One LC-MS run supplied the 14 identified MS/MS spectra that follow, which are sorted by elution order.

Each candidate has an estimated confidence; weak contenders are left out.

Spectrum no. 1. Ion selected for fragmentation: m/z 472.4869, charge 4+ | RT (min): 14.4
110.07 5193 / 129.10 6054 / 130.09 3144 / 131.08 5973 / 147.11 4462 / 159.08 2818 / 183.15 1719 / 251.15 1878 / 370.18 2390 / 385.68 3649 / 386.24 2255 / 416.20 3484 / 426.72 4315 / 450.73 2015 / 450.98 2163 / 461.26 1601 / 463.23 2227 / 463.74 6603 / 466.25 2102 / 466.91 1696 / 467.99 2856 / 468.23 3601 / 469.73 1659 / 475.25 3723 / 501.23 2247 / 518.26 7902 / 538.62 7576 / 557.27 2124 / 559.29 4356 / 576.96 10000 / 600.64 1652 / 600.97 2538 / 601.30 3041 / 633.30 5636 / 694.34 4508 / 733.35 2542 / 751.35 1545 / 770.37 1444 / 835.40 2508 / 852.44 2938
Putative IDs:
1. SADHRATLPPAHC(+57.02)SPAAK: very strong
Theoretical neutral mass: 1885.9217 Da | Share of listed intensity explained: 78% | Precursor neutral mass: 1885.918 Da
Marked peaks:
576.96	y16(3+)
518.26	y10(2+)
538.62	y15(3+)
129.10	y1-H2O
131.08	a2
633.30	y6
110.07	immonium H
147.11	y1
559.29	b11(2+)
426.72	b8(2+)
475.25	b9(2+)
385.68	y7(2+)
468.23	p-NH3(4+)
130.09	y1-NH3
852.44	b8
467.99	p-H2O(4+)
159.08	b2
600.97	y17(3+)+i
835.40	b16(2+)
370.18	b7(2+)
386.24	y4
501.23	b14(3+)
450.98	y17(4+)+i
557.27	b16(3+)
450.73	y17(4+)
469.73	y9(2+)
600.64	y17(3+)
751.35	b14(2+)
770.37	y7

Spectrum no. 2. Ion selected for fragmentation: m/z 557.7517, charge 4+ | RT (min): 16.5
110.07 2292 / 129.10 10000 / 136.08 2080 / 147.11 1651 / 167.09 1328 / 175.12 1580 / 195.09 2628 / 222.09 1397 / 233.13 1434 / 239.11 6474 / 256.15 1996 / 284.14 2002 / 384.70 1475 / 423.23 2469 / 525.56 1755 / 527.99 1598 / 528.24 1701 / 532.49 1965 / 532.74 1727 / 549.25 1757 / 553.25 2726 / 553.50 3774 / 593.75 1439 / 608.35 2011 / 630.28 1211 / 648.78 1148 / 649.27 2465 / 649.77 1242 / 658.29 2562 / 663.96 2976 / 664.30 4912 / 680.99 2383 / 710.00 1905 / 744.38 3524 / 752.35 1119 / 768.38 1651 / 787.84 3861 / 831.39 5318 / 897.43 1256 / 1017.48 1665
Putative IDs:
1. THTGEKPYQC(+57.02)EEC(+57.02)GKTFR: very strong
Theoretical neutral mass: 2226.9786 Da | Share of listed intensity explained: 52% | Precursor neutral mass: 2226.978 Da
Marked peaks:
239.11	b2
664.30	y16(3+)+i
787.84	y12(2+)
553.50	p-NH3(4+)
663.96	y16(3+)
553.25	p-H2O(4+)
423.23	y3
649.27	y10-NH3(2+)
110.07	immonium H
136.08	immonium Y
608.35	y5
532.49	y17(4+)
525.56	y12(3+)
532.74	y17(4+)+i
768.38	y6
175.12	y1
384.70	y6(2+)
593.75	y9(2+)
897.43	y7
630.28	y15(3+)
648.78	y10-H2O(2+)

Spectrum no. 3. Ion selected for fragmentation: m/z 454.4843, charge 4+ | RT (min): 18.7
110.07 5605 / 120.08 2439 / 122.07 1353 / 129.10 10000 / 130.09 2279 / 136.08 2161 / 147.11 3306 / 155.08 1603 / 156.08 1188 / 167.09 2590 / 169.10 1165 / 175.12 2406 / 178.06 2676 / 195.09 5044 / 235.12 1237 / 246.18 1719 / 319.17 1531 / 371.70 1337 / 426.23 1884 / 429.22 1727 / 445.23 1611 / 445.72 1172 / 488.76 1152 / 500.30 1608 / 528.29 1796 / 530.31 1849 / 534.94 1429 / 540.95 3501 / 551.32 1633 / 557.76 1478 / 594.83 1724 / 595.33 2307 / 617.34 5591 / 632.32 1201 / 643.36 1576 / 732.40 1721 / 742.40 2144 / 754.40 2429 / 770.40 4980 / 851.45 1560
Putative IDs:
1. GHPGSRGAPFPHSGLQGR: strong
Theoretical neutral mass: 1813.9084 Da | Share of listed intensity explained: 38% | Precursor neutral mass: 1813.908 Da
Marked peaks:
110.07	immonium H
617.34	y6
195.09	b2
540.95	y16(3+)
167.09	a2
120.08	immonium F
754.40	y7
175.12	y1
426.23	y8(2+)
530.31	y5
429.22	b13(3+)
851.45	y8

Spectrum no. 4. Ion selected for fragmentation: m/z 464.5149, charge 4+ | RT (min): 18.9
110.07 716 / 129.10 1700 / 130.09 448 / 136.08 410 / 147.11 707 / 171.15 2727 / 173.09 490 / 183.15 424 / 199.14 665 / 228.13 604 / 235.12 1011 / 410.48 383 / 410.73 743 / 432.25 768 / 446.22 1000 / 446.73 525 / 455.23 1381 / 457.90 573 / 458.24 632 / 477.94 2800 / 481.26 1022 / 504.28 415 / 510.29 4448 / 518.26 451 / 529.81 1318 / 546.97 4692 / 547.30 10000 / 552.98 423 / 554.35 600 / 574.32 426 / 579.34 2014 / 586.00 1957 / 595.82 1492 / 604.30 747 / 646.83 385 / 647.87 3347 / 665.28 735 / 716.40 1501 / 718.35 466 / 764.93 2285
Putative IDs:
1. VVQPHHVLSRASVGAAAR: strong
Theoretical neutral mass: 1854.0336 Da | Share of listed intensity explained: 46% | Precursor neutral mass: 1854.030 Da
Marked peaks:
510.29	y15(3+)
647.87	y13(2+)
477.94	y14(3+)
171.15	a2
764.93	y15(2+)
579.34	y12(2+)
586.00	y17(3+)
716.40	y14(2+)
529.81	y11(2+)
235.12	int PH
432.25	y13(3+)
110.07	immonium H
199.14	b2
228.13	int VQ

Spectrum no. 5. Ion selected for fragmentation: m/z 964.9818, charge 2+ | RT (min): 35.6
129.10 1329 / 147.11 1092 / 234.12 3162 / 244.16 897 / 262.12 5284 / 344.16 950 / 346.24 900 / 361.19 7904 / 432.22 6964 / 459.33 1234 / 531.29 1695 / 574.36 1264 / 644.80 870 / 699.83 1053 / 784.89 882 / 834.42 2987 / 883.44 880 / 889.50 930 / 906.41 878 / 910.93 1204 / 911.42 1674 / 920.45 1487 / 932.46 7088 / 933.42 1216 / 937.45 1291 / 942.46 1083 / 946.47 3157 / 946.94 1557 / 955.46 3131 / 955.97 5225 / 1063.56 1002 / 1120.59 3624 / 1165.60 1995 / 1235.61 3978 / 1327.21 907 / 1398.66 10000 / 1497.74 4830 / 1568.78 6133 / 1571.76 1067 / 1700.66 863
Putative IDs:
1. NFVAVYDGSSSVEDLKAK: very strong
Theoretical neutral mass: 1927.9527 Da | Share of listed intensity explained: 70% | Precursor neutral mass: 1927.949 Da
Marked peaks:
1398.66	y13
361.19	b3
432.22	b4
1568.78	y15
262.12	b2
955.97	p-H2O(2+)
1497.74	y14
1235.61	y12
1120.59	y11
234.12	a2
834.42	y16(2+)
531.29	b5
129.10	y1-H2O
574.36	y5
459.33	y4
147.11	y1
699.83	y13(2+)
1063.56	y10
344.16	b3-NH3
889.50	y8
346.24	y3
784.89	y15(2+)

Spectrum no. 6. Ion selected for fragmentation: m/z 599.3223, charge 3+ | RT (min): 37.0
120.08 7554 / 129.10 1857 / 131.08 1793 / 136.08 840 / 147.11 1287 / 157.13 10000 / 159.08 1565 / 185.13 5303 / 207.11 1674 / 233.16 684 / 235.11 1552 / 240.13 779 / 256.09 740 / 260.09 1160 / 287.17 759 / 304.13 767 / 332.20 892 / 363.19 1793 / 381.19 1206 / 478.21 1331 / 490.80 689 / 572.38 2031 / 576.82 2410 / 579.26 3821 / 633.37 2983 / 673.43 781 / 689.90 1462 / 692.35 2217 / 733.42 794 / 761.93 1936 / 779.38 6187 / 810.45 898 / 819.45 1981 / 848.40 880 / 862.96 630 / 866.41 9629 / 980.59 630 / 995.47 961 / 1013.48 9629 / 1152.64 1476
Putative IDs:
1. ASDGSLLGDLGHTPLSKK: very strong
Theoretical neutral mass: 1794.9476 Da | Share of listed intensity explained: 27% | Precursor neutral mass: 1794.945 Da
Marked peaks:
633.37	y12(2+)
576.82	y11(2+)
572.38	y5
819.45	y16(2+)
761.93	y15(2+)
129.10	y1-H2O
131.08	a2
159.08	b2
1152.64	y11
689.90	y13(2+)
147.11	y1
260.09	int SDG
733.42	y14(2+)
673.43	y6
256.09	b3-H2O
490.80	y9(2+)
862.96	y17(2+)
980.59	y9

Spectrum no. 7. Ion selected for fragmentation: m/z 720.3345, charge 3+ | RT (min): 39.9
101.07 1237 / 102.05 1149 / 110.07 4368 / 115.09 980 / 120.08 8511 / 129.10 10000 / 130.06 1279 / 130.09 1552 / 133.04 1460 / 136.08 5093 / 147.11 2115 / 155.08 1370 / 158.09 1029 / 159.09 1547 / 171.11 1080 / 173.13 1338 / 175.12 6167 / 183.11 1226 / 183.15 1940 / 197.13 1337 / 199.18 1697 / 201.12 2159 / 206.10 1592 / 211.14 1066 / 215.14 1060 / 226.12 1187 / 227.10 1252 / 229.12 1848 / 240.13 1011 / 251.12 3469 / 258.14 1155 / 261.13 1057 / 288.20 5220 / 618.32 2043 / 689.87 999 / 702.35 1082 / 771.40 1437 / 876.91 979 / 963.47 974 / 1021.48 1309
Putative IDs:
1. MFQGQRGWFC(+57.02)GSVSQDLR: strong
Theoretical neutral mass: 2157.9837 Da | Share of listed intensity explained: 36% | Precursor neutral mass: 2157.982 Da
Marked peaks:
120.08	immonium F
175.12	y1
288.20	y2
251.12	a2
618.32	y5
159.09	immonium W
133.04	immonium C(cam)
101.07	immonium Q
158.09	y1-NH3
876.91	y15(2+)

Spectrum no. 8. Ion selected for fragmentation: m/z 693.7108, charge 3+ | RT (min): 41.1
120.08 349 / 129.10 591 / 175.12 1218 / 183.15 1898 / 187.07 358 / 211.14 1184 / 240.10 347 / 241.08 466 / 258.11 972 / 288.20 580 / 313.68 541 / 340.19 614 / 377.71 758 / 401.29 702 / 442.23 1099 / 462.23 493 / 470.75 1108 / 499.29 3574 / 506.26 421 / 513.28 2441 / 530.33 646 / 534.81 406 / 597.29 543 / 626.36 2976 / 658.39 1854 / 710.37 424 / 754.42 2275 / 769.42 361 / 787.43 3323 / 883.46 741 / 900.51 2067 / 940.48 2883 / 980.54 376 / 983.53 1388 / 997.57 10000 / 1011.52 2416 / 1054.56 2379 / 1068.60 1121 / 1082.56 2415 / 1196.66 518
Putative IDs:
1. RLNELQEGAAPLEQEIIR: very strong
Theoretical neutral mass: 2078.1120 Da | Share of listed intensity explained: 98% | Precursor neutral mass: 2078.111 Da
Marked peaks:
997.57	y8
499.29	y8(2+)
787.43	y6
626.36	b5
940.48	b8
513.28	b4
1011.52	b9
1082.56	b10
1054.56	a10
754.42	b6
900.51	y7
183.15	int PL-CO
658.39	y5
983.53	a9
175.12	y1
211.14	int PL
1068.60	y9
470.75	b8(2+)
442.23	b7(2+)
258.11	int QE
377.71	b6(2+)
883.46	b7
401.29	y3
530.33	y4
340.19	int PLE
288.20	y2
597.29	int PLEQE
313.68	b5(2+)
1196.66	y11
462.23	b8-NH3(2+)
710.37	int PLEQEI
506.26	b9(2+)
534.81	y9(2+)
980.54	y8-NH3
769.42	y6-H2O
187.07	int EG
240.10	int QE-H2O

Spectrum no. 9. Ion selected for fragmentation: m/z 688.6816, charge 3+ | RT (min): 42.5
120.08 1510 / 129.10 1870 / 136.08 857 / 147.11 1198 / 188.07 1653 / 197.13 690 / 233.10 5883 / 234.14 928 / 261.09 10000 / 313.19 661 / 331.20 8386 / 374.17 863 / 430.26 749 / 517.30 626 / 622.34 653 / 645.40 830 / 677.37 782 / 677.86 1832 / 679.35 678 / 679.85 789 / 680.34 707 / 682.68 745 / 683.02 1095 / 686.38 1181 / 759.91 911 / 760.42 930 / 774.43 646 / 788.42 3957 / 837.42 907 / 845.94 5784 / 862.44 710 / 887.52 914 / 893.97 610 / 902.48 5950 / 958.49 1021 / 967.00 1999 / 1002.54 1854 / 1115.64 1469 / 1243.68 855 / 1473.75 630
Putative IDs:
1. MEIDGFQQLDLEKSVPSK: very strong
Theoretical neutral mass: 2063.0245 Da | Share of listed intensity explained: 92% | Precursor neutral mass: 2063.023 Da
Marked peaks:
261.09	b2
331.20	y3
902.48	y16(2+)
233.10	a2
845.94	y15(2+)
788.42	y14(2+)
967.00	y17(2+)
129.10	y1-H2O
1002.54	y9
677.86	y12-NH3(2+)
120.08	immonium F
1115.64	y10
147.11	y1
686.38	y12(2+)
683.02	p-H2O(3+)+i
958.49	y17-NH3(2+)
760.42	y13(2+)+i
234.14	y2
887.52	y8
759.91	y13(2+)
837.42	y15-NH3(2+)
374.17	b3
1243.68	y11
645.40	y6
677.37	y12-H2O(2+)
430.26	y4
682.68	p-H2O(3+)
197.13	int VP
313.19	y3-H2O
622.34	y11(2+)
774.43	y7
517.30	y5
893.97	y16-NH3(2+)

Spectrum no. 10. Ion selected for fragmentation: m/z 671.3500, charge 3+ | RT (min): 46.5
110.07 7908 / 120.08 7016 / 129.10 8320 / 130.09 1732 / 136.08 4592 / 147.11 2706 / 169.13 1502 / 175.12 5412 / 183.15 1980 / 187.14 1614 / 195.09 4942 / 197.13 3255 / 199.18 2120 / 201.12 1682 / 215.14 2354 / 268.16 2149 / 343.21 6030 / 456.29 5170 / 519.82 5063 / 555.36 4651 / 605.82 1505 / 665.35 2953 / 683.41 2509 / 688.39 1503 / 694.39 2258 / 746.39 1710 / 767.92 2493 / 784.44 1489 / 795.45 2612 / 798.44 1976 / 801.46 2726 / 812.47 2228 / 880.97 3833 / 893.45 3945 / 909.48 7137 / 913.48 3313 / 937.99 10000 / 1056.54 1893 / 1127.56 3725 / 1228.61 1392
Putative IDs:
1. HGGPEFSFDLLPEARAIR: strong
Theoretical neutral mass: 2011.0276 Da | Share of listed intensity explained: 45% | Precursor neutral mass: 2011.028 Da
Marked peaks:
937.99	y17(2+)
110.07	immonium H
909.48	y16(2+)
120.08	immonium F
175.12	y1
519.82	y9(2+)
195.09	b2
880.97	y15(2+)
665.35	p-H2O(3+)
795.45	y7-NH3
767.92	y13(2+)
694.39	y12(2+)
812.47	y7
Likely co-fragmented peptide: GKFNLQLPSLDDQVIPAR (3+, m/z 671.04): y3 343.21, y4 456.29, y5 555.36, y6 683.41, y7 798.44, b7 801.46

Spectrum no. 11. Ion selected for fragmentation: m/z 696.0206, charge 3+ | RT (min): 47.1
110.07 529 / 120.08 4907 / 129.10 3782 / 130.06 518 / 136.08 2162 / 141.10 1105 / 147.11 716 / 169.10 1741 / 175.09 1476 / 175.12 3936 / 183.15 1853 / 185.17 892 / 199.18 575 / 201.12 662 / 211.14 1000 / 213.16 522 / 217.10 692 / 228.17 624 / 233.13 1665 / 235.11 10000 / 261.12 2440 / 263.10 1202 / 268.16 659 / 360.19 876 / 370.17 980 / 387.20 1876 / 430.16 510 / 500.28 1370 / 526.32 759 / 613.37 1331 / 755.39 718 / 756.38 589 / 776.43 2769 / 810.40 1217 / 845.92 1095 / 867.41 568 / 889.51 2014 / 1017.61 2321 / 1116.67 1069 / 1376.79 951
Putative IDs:
1. DFSGTSDPYVKIYLLPDR: very strong
Theoretical neutral mass: 2085.0419 Da | Share of listed intensity explained: 70% | Precursor neutral mass: 2085.040 Da
Marked peaks:
235.11	a2
120.08	immonium F
175.12	y1
776.43	y6
261.12	int PY
1017.61	y8
136.08	immonium Y
889.51	y7
387.20	y3
183.15	int LP-CO
233.13	int PY-CO
500.28	y4
613.37	y5
263.10	b2
1116.67	y9
211.14	int LP
370.17	y3-NH3
1376.79	y11
360.19	int PYV
228.17	int VK

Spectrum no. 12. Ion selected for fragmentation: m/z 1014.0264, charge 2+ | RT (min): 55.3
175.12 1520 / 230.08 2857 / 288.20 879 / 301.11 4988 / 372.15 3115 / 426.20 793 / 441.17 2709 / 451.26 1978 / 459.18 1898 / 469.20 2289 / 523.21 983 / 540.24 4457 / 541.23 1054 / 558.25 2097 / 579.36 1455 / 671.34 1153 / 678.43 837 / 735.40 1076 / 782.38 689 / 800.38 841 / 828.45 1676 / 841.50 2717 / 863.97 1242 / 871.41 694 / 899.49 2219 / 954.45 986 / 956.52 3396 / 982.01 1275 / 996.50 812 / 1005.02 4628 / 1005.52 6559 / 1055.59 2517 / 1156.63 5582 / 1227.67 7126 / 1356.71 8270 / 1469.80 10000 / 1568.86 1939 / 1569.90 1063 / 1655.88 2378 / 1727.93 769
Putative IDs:
1. NDAASVLEATVDYVKYIR: very strong
Theoretical neutral mass: 2026.0371 Da | Share of listed intensity explained: 91% | Precursor neutral mass: 2026.038 Da
Marked peaks:
1469.80	y12
1356.71	y11
1227.67	y10
1005.52	p-NH3(2+)
1156.63	y9
301.11	b3
1005.02	p-H2O(2+)
540.24	b6-H2O
956.52	y7
372.15	b4
230.08	b2
841.50	y6
441.17	b5-H2O
1055.59	y8
1655.88	y14
899.49	y16(2+)
558.25	b6
451.26	y3
1568.86	y13
459.18	b5
828.45	y14(2+)
175.12	y1
579.36	y4
863.97	y15(2+)
671.34	b7
735.40	y12(2+)
954.45	b10-H2O
288.20	y2
800.38	b8
678.43	y5
871.41	b9

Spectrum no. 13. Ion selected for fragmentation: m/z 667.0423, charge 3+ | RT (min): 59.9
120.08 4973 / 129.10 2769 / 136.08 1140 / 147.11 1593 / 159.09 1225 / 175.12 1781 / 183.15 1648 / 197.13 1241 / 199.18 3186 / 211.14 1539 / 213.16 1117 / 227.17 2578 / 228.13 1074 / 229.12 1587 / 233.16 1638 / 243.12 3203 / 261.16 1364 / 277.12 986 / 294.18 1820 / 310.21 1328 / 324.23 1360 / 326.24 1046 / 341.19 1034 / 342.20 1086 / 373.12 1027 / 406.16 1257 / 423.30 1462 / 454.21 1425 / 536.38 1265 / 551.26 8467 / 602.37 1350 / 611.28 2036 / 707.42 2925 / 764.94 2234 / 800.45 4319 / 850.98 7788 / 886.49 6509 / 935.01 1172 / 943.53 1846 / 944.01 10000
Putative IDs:
1. LNATADILRGLLSNVLC(+57.02)R: strong
Theoretical neutral mass: 1998.1044 Da | Share of listed intensity explained: 30% | Precursor neutral mass: 1998.105 Da
Marked peaks:
850.98	y15(2+)
886.49	y16(2+)
800.45	y14(2+)
707.42	y12(2+)
764.94	y13(2+)
175.12	y1
935.01	y17-NH3(2+)
342.20	int DIL
228.13	b2

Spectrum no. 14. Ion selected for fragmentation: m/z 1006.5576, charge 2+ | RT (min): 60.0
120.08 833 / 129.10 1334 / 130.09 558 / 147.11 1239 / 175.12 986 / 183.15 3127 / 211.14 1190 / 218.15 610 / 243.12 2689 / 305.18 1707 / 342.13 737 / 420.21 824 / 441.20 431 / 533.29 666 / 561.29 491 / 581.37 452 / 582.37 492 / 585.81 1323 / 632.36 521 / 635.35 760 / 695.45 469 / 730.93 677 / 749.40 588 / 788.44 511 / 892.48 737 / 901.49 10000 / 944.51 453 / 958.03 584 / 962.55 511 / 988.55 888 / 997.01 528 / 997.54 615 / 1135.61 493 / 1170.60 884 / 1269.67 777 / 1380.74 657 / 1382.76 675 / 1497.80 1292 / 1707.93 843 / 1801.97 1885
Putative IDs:
1. PIPEDVLLRAFEVLDSAK: very strong
Theoretical neutral mass: 2011.0990 Da | Share of listed intensity explained: 68% | Precursor neutral mass: 2011.101 Da
Marked peaks:
901.49	y16(2+)
183.15	a2
1801.97	y16
305.18	y3
129.10	y1-H2O
147.11	y1
211.14	b2
1707.93	b15
120.08	immonium F
420.21	y4
892.48	y16-H2O(2+)
342.13	int PED
730.93	y13(2+)
533.29	y5
1380.74	b12
997.54	p-H2O(2+)
218.15	y2
958.03	y17(2+)
130.09	y1-NH3
632.36	y6
788.44	y14(2+)
1135.61	y10
441.20	int PEDV

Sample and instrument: Recorded for this sample: run type: standard. Precursors were fragmented using HCD. No biological sample was used; the peptides were synthesised.